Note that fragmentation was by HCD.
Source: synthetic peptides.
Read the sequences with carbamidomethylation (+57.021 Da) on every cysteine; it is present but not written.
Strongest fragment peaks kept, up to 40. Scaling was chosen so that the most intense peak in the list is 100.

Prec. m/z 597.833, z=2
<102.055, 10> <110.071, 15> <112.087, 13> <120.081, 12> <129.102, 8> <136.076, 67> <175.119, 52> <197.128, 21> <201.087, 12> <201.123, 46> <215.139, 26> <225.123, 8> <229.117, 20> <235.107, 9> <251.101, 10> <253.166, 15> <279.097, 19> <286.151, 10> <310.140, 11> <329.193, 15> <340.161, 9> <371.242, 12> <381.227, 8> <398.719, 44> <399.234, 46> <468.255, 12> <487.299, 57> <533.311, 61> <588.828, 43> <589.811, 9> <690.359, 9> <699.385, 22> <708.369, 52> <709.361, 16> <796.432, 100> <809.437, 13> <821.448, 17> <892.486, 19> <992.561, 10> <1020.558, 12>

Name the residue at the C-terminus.
R = arginine.

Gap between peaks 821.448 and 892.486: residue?
Gap 71.038: alanine (A), residue mass 71.037.

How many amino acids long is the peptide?
Residue count: 10.

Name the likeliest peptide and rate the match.
ELRPPDLAQR (prob. 0.99)

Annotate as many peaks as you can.
102.055 -> a1; 112.087 -> imm R-NH3; 175.119 -> y1; 201.123 -> int(DL-CO); 215.139 -> a2; 225.123 -> b2-H2O; 229.117 -> int(DL); 286.151 -> y2-NH3; 310.140 -> int(PPD); 371.242 -> a3; 381.227 -> b3-H2O; 398.719 -> y7²⁺; 399.234 -> b3; 468.255 -> y8-NH3²⁺; 487.299 -> y4; 533.311 -> y9²⁺; 588.828 -> precursor-H2O²⁺; 690.359 -> b6-H2O; 699.385 -> y6; 708.369 -> b6; 796.432 -> y7; 821.448 -> b7; 892.486 -> b8; 1020.558 -> b9

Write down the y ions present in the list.
y1, y4, y6, y7 and y9.